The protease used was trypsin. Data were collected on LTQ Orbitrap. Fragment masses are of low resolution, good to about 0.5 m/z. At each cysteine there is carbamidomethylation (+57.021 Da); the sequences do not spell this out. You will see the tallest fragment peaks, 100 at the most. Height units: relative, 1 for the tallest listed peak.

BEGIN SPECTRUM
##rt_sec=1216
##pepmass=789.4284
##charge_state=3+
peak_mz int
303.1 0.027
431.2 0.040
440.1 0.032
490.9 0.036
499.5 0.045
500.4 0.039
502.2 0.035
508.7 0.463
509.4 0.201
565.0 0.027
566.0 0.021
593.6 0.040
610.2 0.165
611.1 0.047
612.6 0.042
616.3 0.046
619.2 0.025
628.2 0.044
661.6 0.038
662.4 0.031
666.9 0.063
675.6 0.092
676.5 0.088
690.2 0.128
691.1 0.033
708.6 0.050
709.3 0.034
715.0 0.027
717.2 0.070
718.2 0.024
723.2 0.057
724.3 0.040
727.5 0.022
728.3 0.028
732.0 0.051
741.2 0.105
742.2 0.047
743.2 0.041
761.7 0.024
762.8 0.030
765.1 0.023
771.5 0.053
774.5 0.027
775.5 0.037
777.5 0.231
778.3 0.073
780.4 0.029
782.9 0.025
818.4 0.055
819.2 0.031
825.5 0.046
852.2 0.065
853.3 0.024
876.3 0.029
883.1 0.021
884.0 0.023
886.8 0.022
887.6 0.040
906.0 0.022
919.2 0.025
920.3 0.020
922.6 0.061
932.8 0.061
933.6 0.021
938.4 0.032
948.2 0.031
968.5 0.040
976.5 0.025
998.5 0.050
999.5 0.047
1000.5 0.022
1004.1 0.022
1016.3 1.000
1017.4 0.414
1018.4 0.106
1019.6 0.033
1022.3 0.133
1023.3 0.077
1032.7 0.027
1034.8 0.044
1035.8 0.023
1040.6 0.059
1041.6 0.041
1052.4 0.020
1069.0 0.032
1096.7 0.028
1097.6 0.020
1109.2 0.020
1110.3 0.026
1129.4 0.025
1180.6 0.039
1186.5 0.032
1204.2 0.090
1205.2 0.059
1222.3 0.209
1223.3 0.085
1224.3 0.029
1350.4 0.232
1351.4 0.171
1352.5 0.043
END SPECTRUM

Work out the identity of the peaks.
303.1	y2
431.2	y3
502.2	y4
616.3	y5
717.2	y6
818.4	y7
919.2	y8
1016.3	y9
508.7	y9 2+
1129.4	y10
1186.5	y11
938.4	b10
1180.6	b12
1350.4	b14
675.6	b14 2+
610.2	b13-H2O 2+
718.2	y6 M+1
1017.4	y9 M+1
1351.4	b14 M+1

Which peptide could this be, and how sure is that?
SLKPGDAVGIIEGIPTTTNAQQR
Reliability: firm, 99%
Other contenders: none